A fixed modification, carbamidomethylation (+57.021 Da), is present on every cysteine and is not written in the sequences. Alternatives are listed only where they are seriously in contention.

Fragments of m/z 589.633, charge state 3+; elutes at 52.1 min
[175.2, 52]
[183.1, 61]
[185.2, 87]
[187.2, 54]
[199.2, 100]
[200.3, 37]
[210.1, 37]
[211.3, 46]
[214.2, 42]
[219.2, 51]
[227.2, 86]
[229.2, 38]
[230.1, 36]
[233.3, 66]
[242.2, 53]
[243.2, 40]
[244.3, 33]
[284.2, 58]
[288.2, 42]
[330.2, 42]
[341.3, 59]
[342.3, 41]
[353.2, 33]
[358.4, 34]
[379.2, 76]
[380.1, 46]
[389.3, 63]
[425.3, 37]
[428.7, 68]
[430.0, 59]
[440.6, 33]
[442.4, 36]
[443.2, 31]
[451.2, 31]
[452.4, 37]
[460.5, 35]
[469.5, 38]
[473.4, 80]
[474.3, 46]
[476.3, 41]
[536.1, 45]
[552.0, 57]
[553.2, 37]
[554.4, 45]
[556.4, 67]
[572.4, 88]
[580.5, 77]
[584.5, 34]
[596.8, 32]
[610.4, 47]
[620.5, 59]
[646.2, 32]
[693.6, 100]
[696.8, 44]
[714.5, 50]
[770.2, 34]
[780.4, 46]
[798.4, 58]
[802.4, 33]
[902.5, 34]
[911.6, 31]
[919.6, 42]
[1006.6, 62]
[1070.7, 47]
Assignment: LPEGSNVVDVHM[Oxidation]ANLR
Confidence: 0.99
Modifications: oxidation on M12
Monoisotopic mass: 1765.8781 Da
Matched intensity: 16%
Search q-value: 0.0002
Measured neutral mass: 1765.877 Da
Order not shown by the fragments: L1-P2, G4-V7, V8-D9, V10-H11, A13-N14
Annotation:
[175.2, 52] [y1]
[183.1, 61] [a2]
[185.2, 87] [?]
[187.2, 54] [?]
[199.2, 100] [?]
[200.3, 37] [?]
[210.1, 37] [?]
[211.3, 46] [b2]
[214.2, 42] [?]
[219.2, 51] [?]
[227.2, 86] [?]
[229.2, 38] [?]
[230.1, 36] [?]
[233.3, 66] [?]
[242.2, 53] [?]
[243.2, 40] [?]
[244.3, 33] [?]
[284.2, 58] [?]
[288.2, 42] [y2]
[330.2, 42] [?]
[341.3, 59] [?]
[342.3, 41] [?]
[353.2, 33] [?]
[358.4, 34] [?]
[379.2, 76] [?]
[380.1, 46] [?]
[389.3, 63] [?]
[425.3, 37] [?]
[428.7, 68] [?]
[430.0, 59] [?]
[440.6, 33] [?]
[442.4, 36] [?]
[443.2, 31] [?]
[451.2, 31] [?]
[452.4, 37] [?]
[460.5, 35] [?]
[469.5, 38] [?]
[473.4, 80] [y4]
[474.3, 46] [?]
[476.3, 41] [?]
[536.1, 45] [y9(2+)]
[552.0, 57] [?]
[553.2, 37] [?]
[554.4, 45] [?]
[556.4, 67] [?]
[572.4, 88] [?]
[580.5, 77] [?]
[584.5, 34] [?]
[596.8, 32] [?]
[610.4, 47] [?]
[620.5, 59] [y5]
[646.2, 32] [?]
[693.6, 100] [?]
[696.8, 44] [?]
[714.5, 50] [y13(2+)]
[770.2, 34] [?]
[780.4, 46] [?]
[798.4, 58] [?]
[802.4, 33] [?]
[902.5, 34] [?]
[911.6, 31] [b9]
[919.6, 42] [?]
[1006.6, 62] [?]
[1070.7, 47] [y9]

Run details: The enzyme used for digestion was trypsin. Peptide fragmentation: HCD. Fragment tolerance: 0.5 m/z.